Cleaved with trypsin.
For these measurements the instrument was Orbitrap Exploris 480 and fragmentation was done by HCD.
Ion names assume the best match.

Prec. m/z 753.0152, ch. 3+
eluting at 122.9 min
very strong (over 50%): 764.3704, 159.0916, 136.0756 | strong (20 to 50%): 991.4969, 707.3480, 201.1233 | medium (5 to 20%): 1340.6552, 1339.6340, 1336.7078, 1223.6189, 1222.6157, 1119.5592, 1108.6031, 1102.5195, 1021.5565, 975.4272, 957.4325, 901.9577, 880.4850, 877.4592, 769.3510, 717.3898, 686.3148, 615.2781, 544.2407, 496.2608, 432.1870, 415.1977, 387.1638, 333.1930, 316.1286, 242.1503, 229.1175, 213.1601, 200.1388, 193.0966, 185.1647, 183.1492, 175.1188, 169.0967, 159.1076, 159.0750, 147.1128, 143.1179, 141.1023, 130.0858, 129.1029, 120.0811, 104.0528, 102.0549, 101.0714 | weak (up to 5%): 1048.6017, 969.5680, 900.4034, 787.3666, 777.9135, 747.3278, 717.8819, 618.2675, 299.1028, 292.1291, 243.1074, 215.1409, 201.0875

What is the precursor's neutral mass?
Result 2256.024 Da; calc: (m/z − 1.00728) × 3.

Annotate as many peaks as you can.
m/z 101.07: imm Q
m/z 102.05: imm E
m/z 104.05: imm M
m/z 129.10: y_1-18
m/z 130.09: y_1-17
m/z 136.08: imm Y
m/z 147.11: y_1
m/z 159.09: imm W
m/z 201.09: int. EA
m/z 201.12: a_2
m/z 229.12: b_2
m/z 243.11: int. QN
m/z 292.13: int. YQ
m/z 316.13: int. WE
m/z 333.19: y_2
m/z 387.16: int. WEA
m/z 415.20: b_3
m/z 432.19: int. GPNY
m/z 496.26: y_3
m/z 544.24: b_4
m/z 615.28: b_5
m/z 686.31: b_6
m/z 707.35: y_5
m/z 764.37: y_6
m/z 769.35: b_7-18
m/z 787.37: b_7
m/z 877.46: y_7
m/z 900.40: b_8-18
m/z 975.43: b_9
m/z 991.50: y_8
m/z 1102.52: y_9-17
m/z 1119.56: y_9
m/z 1339.63: y_11

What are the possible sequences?
DLWEAATMGYQNIGPNYWK
Reliability: 0.99
Also possible: none found

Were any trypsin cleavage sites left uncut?
Count: 0.

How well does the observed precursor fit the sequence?
Referenced to the computed m/z of 753.0176, the error is -3.2 ppm.

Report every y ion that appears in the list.
y1, y2, y3, y5, y6, y7, y8, y9 and y11.

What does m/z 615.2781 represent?
m/z 615.2781 is labelled b_5, which refers to the first 5 residues (DLWEA), charge 1+.